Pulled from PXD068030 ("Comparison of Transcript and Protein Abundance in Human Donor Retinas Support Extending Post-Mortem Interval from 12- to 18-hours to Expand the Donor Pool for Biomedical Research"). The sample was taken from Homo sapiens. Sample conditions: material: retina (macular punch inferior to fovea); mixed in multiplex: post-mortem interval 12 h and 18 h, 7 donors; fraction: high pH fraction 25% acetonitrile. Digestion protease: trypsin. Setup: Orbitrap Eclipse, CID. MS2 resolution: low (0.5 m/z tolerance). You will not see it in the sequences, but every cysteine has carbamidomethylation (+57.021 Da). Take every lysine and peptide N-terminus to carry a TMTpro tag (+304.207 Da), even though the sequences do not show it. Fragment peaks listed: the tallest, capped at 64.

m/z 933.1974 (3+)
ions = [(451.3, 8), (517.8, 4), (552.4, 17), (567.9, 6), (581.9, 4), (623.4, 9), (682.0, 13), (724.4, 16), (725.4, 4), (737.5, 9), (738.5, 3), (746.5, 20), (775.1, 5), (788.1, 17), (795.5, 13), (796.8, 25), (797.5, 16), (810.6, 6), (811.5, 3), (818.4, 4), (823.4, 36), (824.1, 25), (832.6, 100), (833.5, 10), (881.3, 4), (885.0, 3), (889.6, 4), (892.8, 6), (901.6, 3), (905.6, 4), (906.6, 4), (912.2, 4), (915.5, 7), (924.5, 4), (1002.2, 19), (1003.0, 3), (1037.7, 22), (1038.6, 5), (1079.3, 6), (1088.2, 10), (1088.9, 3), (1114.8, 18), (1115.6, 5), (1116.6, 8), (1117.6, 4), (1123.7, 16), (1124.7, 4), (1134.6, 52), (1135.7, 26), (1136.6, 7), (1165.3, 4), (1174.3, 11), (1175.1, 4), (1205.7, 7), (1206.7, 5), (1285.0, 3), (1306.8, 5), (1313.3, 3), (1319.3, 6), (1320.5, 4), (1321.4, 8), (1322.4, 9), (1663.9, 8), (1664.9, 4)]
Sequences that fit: {"KPAEQAEETAPIEATATK": "very high, 99%"}
Modified residues: only the fixed ones | Chemical formula: C104[13C]21H208N24[15N]6O40 | Explained intensity: 75% | Backbone bonds with an ion: 14 of 17 | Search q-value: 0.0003 | Source protein: Mitochondrial intermembrane space import and assembly protein 40 (CHCHD4, Q8N4Q1) | Protein's organism: Homo sapiens | Measured neutral mass: 2796.570 Da | Order not fixed by the main ion series: P2-A3, A6-E7, P11-I12
Matched peaks:
y1 451.3
b4^2 517.8
y2 552.4
y8^2 567.9
b5^2 581.9
y3 623.4
b7^2 682.0
y4 724.4
y4 13C 725.4
b1 737.5
b1 13C 738.5
b8^2 746.5
b9-H2O^2 788.1
y5 795.5
b9^2 796.8
y13^2 818.4
b10-H2O^2 823.4
b10^2 832.6
b3 905.6
y6 924.5
b13^2 1002.2
b14^2 or y7 1037.7
b15^2 1088.2
b16-H2O^2 1114.8
y8-H2O 1116.6
y8-H2O 13C 1117.6
b16^2 1123.7
y8 1134.6
y8 13C 1135.7
b17^2 1174.3
y9 1205.7
y9 13C 1206.7
y10 1306.8
b10 1663.9
b10 13C 1664.9